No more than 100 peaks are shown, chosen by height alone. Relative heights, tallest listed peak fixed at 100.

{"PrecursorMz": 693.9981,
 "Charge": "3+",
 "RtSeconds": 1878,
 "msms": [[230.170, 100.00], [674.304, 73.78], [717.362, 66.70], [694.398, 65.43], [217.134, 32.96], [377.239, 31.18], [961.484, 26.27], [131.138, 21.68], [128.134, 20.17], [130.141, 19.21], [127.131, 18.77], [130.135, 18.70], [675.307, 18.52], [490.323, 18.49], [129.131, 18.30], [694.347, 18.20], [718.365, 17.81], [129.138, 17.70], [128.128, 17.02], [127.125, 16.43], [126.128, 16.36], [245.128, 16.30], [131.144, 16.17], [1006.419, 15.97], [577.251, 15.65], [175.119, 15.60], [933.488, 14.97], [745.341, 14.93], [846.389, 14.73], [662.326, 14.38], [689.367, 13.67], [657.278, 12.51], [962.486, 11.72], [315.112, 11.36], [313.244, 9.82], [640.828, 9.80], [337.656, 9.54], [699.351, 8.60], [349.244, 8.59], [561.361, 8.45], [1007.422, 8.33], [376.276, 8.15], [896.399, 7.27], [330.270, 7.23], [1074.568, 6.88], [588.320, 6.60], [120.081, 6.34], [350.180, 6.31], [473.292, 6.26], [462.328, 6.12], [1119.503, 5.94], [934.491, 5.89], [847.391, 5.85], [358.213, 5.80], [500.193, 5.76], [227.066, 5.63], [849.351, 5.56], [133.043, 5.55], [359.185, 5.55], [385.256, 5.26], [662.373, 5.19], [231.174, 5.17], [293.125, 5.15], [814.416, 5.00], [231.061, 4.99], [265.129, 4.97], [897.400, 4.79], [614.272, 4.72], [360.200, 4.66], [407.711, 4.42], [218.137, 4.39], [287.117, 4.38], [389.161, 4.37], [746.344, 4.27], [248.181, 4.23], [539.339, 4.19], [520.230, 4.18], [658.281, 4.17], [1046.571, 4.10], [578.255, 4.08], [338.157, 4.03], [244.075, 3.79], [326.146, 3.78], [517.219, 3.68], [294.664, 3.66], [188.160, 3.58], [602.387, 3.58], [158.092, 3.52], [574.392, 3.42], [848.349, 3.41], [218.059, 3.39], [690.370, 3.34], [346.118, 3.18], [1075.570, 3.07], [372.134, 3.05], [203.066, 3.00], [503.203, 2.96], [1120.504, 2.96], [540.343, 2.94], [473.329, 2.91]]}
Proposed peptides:
#1 (ac)-SDDK(tmt)PFLC(cam)TAPGC(cam)GQR	99%
Formula: C84[13C]4H139N24[15N]O29S2
Precursor mass error: +0.4 ppm
Bond coverage: 11 of 15
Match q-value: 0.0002
Measured neutral mass: 2078.972 Da
Annotation:
mz,ion
230.170,tag ion
674.304,y6
717.362,b4
217.134,int. PF-CO
961.484,b6
131.138,reporter
128.134,reporter
130.141,reporter
127.131,reporter
130.135,reporter
675.307,y6 iso1
129.131,reporter
718.365,b4 iso1
129.138,reporter
128.128,reporter
127.125,reporter
126.128,reporter
245.128,int. PF
131.144,reporter
1006.419,y9
577.251,y5
175.119,y1
933.488,a6
745.341,y7
846.389,y8
689.367,a4
657.278,y6-NH3
962.486,b6 iso1
315.112,int. PGC(cam)
337.656,y6 2+
699.351,b4-H2O
1007.422,y9 iso1
1074.568,b7
588.320,int. DDK(tmt)
120.081,imm(F)
350.180,b4-H2O 2+
473.292,int. DK(tmt)
1119.503,y10
934.491,a6 iso1
847.391,y8 iso1
358.213,int. PFL
500.193,int. PGC(cam)GQ
227.066,b2-H2O
133.043,imm(C(cam))
359.185,b4 2+
231.174,tag ion iso1
814.416,b5
231.061,int. DD
360.200,y3
407.711,b5 2+
218.137,int. PF-CO iso1
746.344,y7 iso1
520.230,y4
658.281,y6-NH3 iso1
1046.571,a7
578.255,y5 iso1
338.157,y6 2+ iso1
602.387,int. K(tmt)PF
158.092,y1-NH3
218.059,int. GC(cam)
690.370,a4 iso1
346.118,int. C(cam)GQ
1075.570,b7 iso1
372.134,int. PGC(cam)G
203.066,int. DD-CO
503.203,y4-NH3
1120.504,y10 iso1

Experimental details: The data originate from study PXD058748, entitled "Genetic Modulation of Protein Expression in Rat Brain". The analysed material came from Rattus norvegicus. The peptides come from proteins digested with trypsin. Run on Orbitrap Fusion, fragmented with HCD.